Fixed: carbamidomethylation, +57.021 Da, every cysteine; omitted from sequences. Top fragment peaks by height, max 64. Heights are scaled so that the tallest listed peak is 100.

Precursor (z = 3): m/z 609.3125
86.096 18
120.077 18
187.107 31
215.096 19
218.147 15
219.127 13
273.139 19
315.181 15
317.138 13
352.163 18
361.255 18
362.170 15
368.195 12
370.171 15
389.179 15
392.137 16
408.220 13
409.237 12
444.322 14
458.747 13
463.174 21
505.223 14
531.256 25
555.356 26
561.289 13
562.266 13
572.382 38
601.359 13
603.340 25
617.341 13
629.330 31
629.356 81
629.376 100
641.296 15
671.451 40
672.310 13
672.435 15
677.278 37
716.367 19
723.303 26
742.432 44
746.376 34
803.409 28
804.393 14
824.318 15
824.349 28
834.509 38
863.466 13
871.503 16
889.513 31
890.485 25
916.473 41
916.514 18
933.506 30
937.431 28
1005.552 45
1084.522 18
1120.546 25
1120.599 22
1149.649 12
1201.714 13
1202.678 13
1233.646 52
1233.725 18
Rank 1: DVFADEFIFLPGNTLK
Match confidence: 90%
Modifications: none; Elemental formula: C87H128N18O25; Matched intensity: 24%; Bonds covered: 6 of 15; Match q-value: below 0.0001; From protein: Dihydroxyacetone phosphate acyltransferase (GNPAT, O15228); Location: 519-534; Species: Homo sapiens; Precursor neutral mass: 1824.916 Da; Stretches of unproven order: D1-F3, A4-E6, P11-K16
Peak labels:
86.096 18 imm L/I
120.077 18 unassigned
187.107 31 a2
215.096 19 unassigned
218.147 15 unassigned
219.127 13 unassigned
273.139 19 unassigned
315.181 15 y6++
317.138 13 unassigned
352.163 18 unassigned
361.255 18 unassigned
362.170 15 b3
368.195 12 unassigned
370.171 15 internal PGNT
389.179 15 unassigned
392.137 16 unassigned
408.220 13 unassigned
409.237 12 unassigned
444.322 14 unassigned
458.747 13 unassigned
463.174 21 unassigned
505.223 14 unassigned
531.256 25 unassigned
555.356 26 unassigned
561.289 13 unassigned
562.266 13 unassigned
572.382 38 unassigned
601.359 13 unassigned
603.340 25 unassigned
617.341 13 unassigned
629.330 31 unassigned
629.356 81 y6
629.376 100 unassigned
641.296 15 unassigned
671.451 40 unassigned
672.310 13 unassigned
672.435 15 unassigned
677.278 37 b6
716.367 19 unassigned
723.303 26 unassigned
742.432 44 y7
746.376 34 unassigned
803.409 28 unassigned
804.393 14 unassigned
824.318 15 unassigned
824.349 28 b7
834.509 38 unassigned
863.466 13 unassigned
871.503 16 y8-H2O
889.513 31 y8
890.485 25 unassigned
916.473 41 unassigned
916.514 18 unassigned
933.506 30 unassigned
937.431 28 b8
1005.552 45 unassigned
1084.522 18 unassigned
1120.546 25 unassigned
1120.599 22 unassigned
1149.649 12 y10
1201.714 13 unassigned
1202.678 13 unassigned
1233.646 52 unassigned
1233.725 18 unassigned

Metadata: Organism: Homo sapiens. Sample details: material: induced pluripotent stem cells; strain: 32R1-P32. Digestion protease: trypsin. These spectra were measured on TripleTOF 5600.